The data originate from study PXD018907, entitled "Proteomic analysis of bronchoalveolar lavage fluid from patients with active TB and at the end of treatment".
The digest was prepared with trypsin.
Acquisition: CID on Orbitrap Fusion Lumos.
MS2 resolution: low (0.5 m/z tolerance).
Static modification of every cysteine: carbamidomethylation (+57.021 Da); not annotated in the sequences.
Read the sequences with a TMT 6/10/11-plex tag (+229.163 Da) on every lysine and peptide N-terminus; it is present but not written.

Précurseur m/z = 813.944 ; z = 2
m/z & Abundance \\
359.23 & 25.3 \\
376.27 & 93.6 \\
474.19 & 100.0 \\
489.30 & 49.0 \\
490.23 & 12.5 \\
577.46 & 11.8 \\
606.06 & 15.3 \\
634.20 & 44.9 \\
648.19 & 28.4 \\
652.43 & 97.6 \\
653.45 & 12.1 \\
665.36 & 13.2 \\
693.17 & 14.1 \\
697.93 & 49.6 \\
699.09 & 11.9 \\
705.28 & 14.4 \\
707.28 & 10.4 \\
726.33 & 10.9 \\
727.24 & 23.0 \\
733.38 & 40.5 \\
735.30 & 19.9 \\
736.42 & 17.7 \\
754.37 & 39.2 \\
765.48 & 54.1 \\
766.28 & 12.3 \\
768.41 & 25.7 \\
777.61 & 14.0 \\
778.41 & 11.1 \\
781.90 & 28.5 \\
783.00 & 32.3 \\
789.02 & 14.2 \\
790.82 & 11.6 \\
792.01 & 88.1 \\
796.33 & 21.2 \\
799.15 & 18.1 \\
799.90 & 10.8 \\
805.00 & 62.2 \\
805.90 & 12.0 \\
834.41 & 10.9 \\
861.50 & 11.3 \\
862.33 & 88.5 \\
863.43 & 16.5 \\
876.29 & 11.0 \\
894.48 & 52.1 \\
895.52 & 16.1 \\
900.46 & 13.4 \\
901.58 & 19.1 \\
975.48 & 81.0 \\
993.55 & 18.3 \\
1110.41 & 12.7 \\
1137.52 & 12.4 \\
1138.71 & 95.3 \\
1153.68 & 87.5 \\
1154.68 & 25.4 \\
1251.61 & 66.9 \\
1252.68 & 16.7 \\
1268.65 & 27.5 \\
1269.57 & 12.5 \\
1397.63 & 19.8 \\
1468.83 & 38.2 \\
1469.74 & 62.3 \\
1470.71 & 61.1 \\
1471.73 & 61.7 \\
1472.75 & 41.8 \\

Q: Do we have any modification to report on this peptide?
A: No modifications to list.

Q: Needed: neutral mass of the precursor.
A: The calculation (m/z − 1.00728) × 2 returns 1625.873 Da.

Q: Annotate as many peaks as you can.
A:
359.23  b1
376.27  y1
474.19  b2
489.30  y2
490.23  y2 13C
577.46  y7^2
634.20  b3
652.43  y3
653.45  y3 13C
733.38  b4
765.48  y4
766.28  y4 13C
805.00  precursor-H2O^2
834.41  a5
862.33  b5
863.43  b5 13C
894.48  y5
895.52  y5 13C
975.48  b6
993.55  y6
1153.68  y7
1154.68  y7 13C
1251.61  b8
1252.68  b8 13C
1268.65  y8
1269.57  y8 13C

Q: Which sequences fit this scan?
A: EDCVEIYIK
ID confidence: 0.99

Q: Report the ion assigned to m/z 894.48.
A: m/z 894.48, ion y5, the last 5 residues (EIYIK), charge 1+.

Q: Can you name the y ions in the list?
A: y1, y2, y3, y4, y5, y6, y7 and y8.